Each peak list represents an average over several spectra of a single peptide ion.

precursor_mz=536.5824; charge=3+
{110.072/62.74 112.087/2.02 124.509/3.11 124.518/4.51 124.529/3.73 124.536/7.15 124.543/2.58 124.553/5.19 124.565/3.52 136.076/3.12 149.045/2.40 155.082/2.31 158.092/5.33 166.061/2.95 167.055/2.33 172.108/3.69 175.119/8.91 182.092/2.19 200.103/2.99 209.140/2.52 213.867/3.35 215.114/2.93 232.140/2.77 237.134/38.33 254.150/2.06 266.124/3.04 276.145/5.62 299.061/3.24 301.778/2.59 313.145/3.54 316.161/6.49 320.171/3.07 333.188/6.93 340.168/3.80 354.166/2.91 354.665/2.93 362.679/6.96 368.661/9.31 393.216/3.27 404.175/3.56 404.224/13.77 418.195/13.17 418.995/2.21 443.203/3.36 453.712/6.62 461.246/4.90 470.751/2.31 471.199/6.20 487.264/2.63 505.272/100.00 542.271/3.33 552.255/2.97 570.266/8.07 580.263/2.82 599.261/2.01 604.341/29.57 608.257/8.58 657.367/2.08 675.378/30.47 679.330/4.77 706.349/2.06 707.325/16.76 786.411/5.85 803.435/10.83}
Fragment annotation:
y1 +R 175.119
y2 +G 232.140
y3 +T 333.188
y4 +A 404.224
y5 +T 505.272
y6 +V 604.341
y7 +A 675.378
y8 +Q 803.435
y9++ +H 470.751
b2 +VH 237.134
y1-NH3 158.092
y2-NH3 215.114
y3-NH3 316.161
y5-H2O 487.264
y7-H2O 657.367
y8-NH3 786.411
y8-H2O++ 393.216
b3-H3PO4 320.171
b5-H3PO4 570.266
b6-H3PO4 707.325
b6-H3PO4++ 354.166
b7-H3PO4++ 418.195
b8-H3PO4++ 453.712
a2 209.140
QA-CO internal 172.108
QA internal 200.103
HQ internal 266.124
immonium H 110.072
immonium R-NH3 112.087
immonium Y 136.076
Proposed peptides:
1. VHT[Phospho]SYHQAVTATGR (60%)
2. VHTS[Phospho]YHQAVTATGR (35%)
Positional isomers that this scan does not fully resolve.
Protein match: DNA polymerase I (polA, P00582) | Protein positions: 655-668

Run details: The biological material was derived from Escherichia coli. Note that fragmentation was by HCD.